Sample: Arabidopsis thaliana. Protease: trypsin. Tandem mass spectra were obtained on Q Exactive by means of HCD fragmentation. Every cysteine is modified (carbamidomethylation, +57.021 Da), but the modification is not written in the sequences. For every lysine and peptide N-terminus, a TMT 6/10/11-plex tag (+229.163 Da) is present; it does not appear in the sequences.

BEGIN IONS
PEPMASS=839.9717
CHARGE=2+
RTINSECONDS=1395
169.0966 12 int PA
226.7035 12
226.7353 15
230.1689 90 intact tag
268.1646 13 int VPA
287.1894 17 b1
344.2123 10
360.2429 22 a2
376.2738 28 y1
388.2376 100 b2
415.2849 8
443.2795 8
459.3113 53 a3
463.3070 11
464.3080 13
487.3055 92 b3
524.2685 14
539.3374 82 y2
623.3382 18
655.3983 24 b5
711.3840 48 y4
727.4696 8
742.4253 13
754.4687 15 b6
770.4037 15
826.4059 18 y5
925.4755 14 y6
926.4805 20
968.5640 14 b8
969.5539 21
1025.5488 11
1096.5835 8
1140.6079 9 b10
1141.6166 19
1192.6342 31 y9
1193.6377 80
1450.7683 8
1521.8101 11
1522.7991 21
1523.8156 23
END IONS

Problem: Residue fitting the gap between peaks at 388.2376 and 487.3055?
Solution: The peaks are 99.0679 apart, matching valine (V) with residue mass 99.0684.

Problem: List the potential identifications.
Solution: GTVPAVVDGDYK [99%]

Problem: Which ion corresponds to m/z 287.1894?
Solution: m/z 287.1894 = b1; the first residue (G), charge 1+.